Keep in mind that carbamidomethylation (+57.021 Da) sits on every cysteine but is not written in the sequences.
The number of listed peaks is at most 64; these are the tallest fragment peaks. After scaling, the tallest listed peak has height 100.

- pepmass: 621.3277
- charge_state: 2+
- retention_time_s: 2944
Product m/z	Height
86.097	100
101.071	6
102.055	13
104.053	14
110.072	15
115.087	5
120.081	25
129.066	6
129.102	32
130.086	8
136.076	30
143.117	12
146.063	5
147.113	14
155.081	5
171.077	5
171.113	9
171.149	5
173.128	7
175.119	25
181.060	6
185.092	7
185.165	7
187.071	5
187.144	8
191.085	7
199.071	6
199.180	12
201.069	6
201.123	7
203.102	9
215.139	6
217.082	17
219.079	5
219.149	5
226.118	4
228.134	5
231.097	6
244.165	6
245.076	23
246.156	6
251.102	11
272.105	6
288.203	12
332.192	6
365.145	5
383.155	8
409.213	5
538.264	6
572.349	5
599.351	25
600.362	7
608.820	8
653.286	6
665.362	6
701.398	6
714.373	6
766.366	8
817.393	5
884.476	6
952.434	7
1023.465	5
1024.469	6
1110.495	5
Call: DELGIDPGLNAK (probable)
Theoretical neutral mass: 1240.6299 Da; Bonds covered: 6 of 11; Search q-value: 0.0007; Protein: Uncharacterized protein (PANT1444_LOCUS2934, A0A7S0E3J7); Residues whose order the peaks leave open: D1-E2, G4-I5, P7-L9, N10-A11
Interpreted peaks: y1+ (147.11), y3+ (332.19), y6+ (599.35), y7+ (714.37), y9+ (884.48), b2+ (245.08), y1-H2O+ (129.10), y1-NH3+ (130.09), y2-NH3+ (201.12), a2+ (217.08), immonium L/I (86.10), immonium E (102.06)
Further peaks fit a co-eluting peptide: MSAGELDESFR (2+, m/z 621.28): y1+ (175.12), b2+ (219.08), y4+ (538.26), y5+ (653.29), y6+ (766.37), y8+ (952.43), y9+ (1023.47), y10+ (1110.50)

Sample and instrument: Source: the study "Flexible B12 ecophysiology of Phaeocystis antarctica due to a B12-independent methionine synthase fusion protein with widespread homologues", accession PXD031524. The material is from Phaeocystis antarctica. The study examines how the Antarctic haptophyte Phaeocystis antarctica responds to a matrix of iron and vitamin B12 conditions, testing whether it requires B12. Cultures were analysed by label-free shotgun proteomics with proteogenomics, which detected a B12-independent methionine synthase fusion protein (MetE-fusion). Tryptic digests of culture proteins; trap and C18 reverse-phase nano-LC (140 min gradient) on a Q Exactive Orbitrap, data-dependent top-10 MS2, label-free. The sample was digested using trypsin. Analysis was carried out on Q Exactive.